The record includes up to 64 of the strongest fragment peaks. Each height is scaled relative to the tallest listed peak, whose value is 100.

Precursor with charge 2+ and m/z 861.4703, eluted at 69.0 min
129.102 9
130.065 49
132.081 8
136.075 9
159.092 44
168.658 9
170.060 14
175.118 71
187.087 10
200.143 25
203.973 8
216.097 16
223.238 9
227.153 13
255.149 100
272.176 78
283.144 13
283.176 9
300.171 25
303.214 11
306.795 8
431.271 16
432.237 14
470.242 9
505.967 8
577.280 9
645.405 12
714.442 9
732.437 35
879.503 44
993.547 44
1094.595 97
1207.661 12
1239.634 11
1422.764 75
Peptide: WLGGTLTNFSTIQKR [99%]
PTMs: none | Molecular formula: C78H124N22O22 | Theoretical neutral mass: 1720.9261 Da | Bond coverage: 9 of 14 | Organism: Priestia megaterium | Neutral mass: 1720.926 Da | Order taken from the database: W1-L2, G3-L6, T11-I12
Peak assignments:
175.118: y(1)
303.214: y(2)
431.271: y(3)
645.405: y(5)
732.437: y(6)
879.503: y(7)
993.547: y(8)
1094.595: y(9)
1422.764: y(13)
300.171: b(2)
272.176: a(2)
216.097: int TN
159.092: imm(W)

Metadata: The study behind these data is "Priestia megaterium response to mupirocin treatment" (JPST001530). Sample: Priestia megaterium NBRC 15308 = ATCC 14581. Conditions of this sample: strain: NBRC 15308 (ATCC 14581). Digestion of the proteins employed trypsin. The instrument in this experiment was Q Exactive.